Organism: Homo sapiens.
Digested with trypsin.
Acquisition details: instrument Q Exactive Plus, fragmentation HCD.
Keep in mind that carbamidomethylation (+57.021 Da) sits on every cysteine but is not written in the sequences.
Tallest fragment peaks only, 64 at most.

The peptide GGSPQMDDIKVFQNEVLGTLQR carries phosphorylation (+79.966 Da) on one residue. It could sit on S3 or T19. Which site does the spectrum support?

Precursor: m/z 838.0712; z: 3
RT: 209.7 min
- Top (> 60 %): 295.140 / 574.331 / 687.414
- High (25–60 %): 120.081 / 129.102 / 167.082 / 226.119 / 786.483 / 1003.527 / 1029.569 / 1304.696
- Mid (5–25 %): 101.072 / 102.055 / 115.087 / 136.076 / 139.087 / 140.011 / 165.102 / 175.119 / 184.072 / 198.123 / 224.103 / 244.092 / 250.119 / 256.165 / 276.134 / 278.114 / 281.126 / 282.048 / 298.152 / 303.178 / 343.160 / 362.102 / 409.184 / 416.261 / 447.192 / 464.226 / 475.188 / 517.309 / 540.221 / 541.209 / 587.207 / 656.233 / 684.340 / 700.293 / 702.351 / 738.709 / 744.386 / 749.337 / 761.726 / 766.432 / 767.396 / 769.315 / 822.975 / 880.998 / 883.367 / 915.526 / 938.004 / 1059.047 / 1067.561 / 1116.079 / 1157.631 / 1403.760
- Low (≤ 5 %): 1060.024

The assignment to S3 agrees with y5 at 574.331, y6 at 687.414 and y7 at 786.483, while the assignment to T19 does not. S3 carries the modification: GGS(ph)PQMDDIKVFQNEVLGTLQR.

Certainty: high
Fragment matches: imm(Q) at 101.07, imm(E) at 102.06, imm(F) at 120.08, y1 at 175.12, b3-H3PO4 at 184.07, int PQ-CO at 198.12, int PQ at 226.12, int NE at 244.09, int FQ at 276.13, b4-H3PO4 at 281.13, b3 at 282.05, y2 at 303.18, int NEV at 343.16, int MDD at 362.10, b5-H3PO4 at 409.18, y3 at 416.26, int MDDI at 475.19, y4 at 517.31, b6-H3PO4 at 540.22, y5 at 574.33, y6 at 687.41, int PQMDDI at 700.29, y19+++ at 744.39, y13++ at 766.43, y7 at 786.48, y14++ at 822.98, b9-H3PO4 at 883.37, y8 at 915.53, y16++ at 938.00, y17++ at 1003.53, y9 at 1029.57, y18-NH3++ at 1059.05, y18++ at 1067.56, y19++ at 1116.08, y10 at 1157.63, y11 at 1304.70, y12 at 1403.76